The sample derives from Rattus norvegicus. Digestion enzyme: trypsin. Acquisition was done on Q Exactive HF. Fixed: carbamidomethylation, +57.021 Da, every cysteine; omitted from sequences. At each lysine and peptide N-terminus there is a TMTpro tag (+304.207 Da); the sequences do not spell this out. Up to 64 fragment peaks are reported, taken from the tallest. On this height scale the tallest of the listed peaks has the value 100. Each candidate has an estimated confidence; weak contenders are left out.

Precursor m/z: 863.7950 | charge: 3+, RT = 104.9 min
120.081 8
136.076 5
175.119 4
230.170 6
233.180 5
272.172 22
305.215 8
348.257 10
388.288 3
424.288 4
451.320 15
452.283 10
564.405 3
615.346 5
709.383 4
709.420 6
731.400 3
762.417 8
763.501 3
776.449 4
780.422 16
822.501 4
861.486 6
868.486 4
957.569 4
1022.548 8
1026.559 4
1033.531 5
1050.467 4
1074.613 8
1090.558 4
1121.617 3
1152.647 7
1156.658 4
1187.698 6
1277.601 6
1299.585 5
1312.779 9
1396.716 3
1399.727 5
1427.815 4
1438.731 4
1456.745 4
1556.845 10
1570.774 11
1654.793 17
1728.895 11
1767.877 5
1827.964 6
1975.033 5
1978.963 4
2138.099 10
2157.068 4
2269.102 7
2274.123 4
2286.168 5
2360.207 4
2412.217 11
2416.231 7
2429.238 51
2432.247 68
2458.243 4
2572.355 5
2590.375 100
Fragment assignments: 451.320 is y1 +K | 709.420 is y4 +GNS | 822.501 is y5 +I | 1312.779 is y9 | 1427.815 is y10 +D | 1556.845 is y11 +E | 1728.895 is y13 +GD | 1827.964 is y14 +V | 1975.033 is y15 +F | 2138.099 is y16 +Y | 452.283 is b1 +F | 615.346 is b2 +Y | 762.417 is b3 +F | 861.486 is b4 +V | 1033.531 is b6 +GD | 1277.601 is b8 +ED | 1654.793 is b11 +LLE(na) | 1767.877 is b12 +I | 424.288 is a1 | 120.081 is immonium F | 136.076 is immonium Y | 305.215 is cleaved tag
Best match: FYFVGDEDLLEIIGNSK and a sodium ion in place of a proton (+21.982 Da), position not fixed by the fragments
Estimated probability: 90%
Runners-up: none
Measured neutral mass: 2588.363 Da